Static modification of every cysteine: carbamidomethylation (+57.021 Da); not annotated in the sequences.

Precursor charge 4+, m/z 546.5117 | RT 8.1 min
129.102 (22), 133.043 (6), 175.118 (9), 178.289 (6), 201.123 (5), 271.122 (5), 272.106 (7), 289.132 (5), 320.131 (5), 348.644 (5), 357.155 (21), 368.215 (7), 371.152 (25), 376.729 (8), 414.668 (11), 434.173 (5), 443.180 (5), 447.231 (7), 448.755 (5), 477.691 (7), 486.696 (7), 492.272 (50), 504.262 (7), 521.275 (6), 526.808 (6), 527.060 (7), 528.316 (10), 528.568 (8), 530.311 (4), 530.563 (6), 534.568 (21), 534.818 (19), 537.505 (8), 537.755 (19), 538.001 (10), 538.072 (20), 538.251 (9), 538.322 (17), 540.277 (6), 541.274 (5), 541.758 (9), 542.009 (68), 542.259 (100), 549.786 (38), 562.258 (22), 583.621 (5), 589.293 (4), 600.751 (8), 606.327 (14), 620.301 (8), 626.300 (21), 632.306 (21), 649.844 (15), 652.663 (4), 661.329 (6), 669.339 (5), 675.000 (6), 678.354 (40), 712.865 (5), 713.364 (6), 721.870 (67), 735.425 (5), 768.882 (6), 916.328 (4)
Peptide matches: {"CKEEGHSGSIDSGSPPVQRR": 0.99}
PTMs: only the fixed ones
Theoretical neutral mass: 2182.0185 Da
Intensity explained: 63%
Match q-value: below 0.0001
Observed mass: 2182.018 Da
Residues whose order the peaks leave open: E4-H6, G13-S14, P15-R19
Ions assigned:
133.043 a1
175.118 y1
201.123 int. SI
271.122 b2-H2O
272.106 b2-NH3
289.132 b2
368.215 y6-NH3++
371.152 b6++
376.729 y6++
414.668 b7++
434.173 b8-H2O++
443.180 b8++
448.755 y8++
477.691 b9-H2O++
486.696 b9++
492.272 y9++
541.274 y10-NH3++
542.009 parent-H2O++++
542.259 parent-NH3++++
549.786 y10++
589.293 y17+++
600.751 b11++
606.327 y11++
632.306 y18+++
649.844 y12++
675.000 y19+++
678.354 y13++
712.865 y14-H2O++
713.364 y14-NH3++
721.870 y14++
735.425 y6-NH3

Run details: The sample material stems from Mus musculus. Conditions of this sample: material: chromatoid body from testis; genotype: control (Smg6 floxed, Ngn3-Cre negative); extract: DDX4 immunoprecipitation (chromatoid body isolation). The protein sample was treated with trypsin for digestion. The instrument was LTQ Orbitrap Elite, and the fragmentation method was HCD.